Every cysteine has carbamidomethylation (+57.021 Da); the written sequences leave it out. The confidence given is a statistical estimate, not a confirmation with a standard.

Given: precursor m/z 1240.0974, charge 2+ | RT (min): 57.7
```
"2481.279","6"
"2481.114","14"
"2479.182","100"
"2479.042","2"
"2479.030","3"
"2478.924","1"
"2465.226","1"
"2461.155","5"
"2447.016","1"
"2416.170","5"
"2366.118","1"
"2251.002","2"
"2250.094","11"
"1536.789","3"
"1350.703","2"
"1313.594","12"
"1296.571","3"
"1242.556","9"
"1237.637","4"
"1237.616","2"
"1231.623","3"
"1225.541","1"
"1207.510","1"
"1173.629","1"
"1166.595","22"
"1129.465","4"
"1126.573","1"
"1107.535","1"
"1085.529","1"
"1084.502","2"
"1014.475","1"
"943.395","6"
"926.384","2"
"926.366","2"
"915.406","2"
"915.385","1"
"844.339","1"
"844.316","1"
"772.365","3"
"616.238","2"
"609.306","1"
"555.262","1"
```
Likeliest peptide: NNPTQCEVWIAPPSLYLM(ox)MAK (prob. 0.45); or NNPTQCEVWIAPPSLYLMM(ox)AK (prob. 0.45)
Protein: Triosephosphate isomerase (tpiA, A0A3M7L7U7); Organism: Chryseobacterium nematophagum
Peak labels for the leading candidate: b(5) 555.262, y(5) 609.306, PTQCE internal 616.238, y(6) 772.365, b(7) 844.316, b(8)-NH3 926.366, b(8) 943.395, b(9) 1129.465, y(10) 1166.595, y(11)-CH4SO 1173.629, b(10)-NH3 1225.541, y(11) 1237.637, b(10) 1242.556, b(11)-NH3 1296.571, b(11) 1313.594, y(12) 1350.703, y(13) 1536.789, precursor 2479.182

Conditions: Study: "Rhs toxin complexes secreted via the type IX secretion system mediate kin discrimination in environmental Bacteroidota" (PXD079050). Sampled organism(s): Chryseobacterium nematophagum. The study asks how Rhs toxin complexes (RtnA, RtnB, RtnC) of Chryseobacterium nematophagum are secreted and whether secretion depends on the type IX secretion system. Culture supernatant proteins (secretomes) from wild type and a T9SS mutant were compared by label-free proteomics, three replicates each. Experimental condition: material: culture supernatant (secreted proteins); time: overnight culture; extract: TCA precipitation. Cleaved with trypsin. Run on timsTOF HT.